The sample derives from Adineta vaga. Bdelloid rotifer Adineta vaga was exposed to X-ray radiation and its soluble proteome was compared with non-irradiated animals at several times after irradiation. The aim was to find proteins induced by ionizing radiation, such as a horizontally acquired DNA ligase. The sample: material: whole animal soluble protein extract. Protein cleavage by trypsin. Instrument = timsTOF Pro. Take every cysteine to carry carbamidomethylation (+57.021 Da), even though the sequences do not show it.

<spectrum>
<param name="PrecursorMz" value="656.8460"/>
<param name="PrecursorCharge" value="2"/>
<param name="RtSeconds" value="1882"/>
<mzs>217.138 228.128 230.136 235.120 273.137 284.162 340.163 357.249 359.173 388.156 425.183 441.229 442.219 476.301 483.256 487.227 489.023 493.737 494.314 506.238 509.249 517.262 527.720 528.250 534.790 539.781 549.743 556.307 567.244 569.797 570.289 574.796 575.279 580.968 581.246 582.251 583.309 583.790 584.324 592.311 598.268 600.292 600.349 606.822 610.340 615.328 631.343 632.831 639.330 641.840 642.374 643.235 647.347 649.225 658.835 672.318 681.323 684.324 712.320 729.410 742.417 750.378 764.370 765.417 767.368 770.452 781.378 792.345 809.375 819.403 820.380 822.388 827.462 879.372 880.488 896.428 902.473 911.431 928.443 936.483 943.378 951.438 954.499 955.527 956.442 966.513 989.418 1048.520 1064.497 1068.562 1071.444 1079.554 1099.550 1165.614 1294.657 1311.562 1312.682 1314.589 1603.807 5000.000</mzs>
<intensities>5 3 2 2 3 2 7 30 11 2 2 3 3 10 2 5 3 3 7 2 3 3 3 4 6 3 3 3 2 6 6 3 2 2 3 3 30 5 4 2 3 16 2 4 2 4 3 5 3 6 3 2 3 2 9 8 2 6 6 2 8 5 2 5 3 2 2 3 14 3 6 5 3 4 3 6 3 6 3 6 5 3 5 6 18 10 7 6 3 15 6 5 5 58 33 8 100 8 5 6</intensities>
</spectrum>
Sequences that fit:
1. FPNQGQFHPLK (99%)
Modifications: none; Chemical formula: C62H89N17O15; Calculated mass: 1311.6724 Da; Mass error: +3.8 ppm; Matched intensity: 46%; Cleavages seen: 8 of 10; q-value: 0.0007; Measured neutral mass: 1311.677 Da
Assignments: 340.163: internal PNQ, 357.249: y3, 359.173: b3, 476.301: y4-H2O, 487.227: b4, 494.314: y4, 534.790: y9^2, 574.796: b10-H2O^2, 575.279: b10-NH3^2, 583.309: y10^2, 583.790: b10^2, 672.318: b6, 928.443: a8, 954.499: y8, 956.442: b8, 1068.562: y9, 1165.614: y10, 1312.682: precursor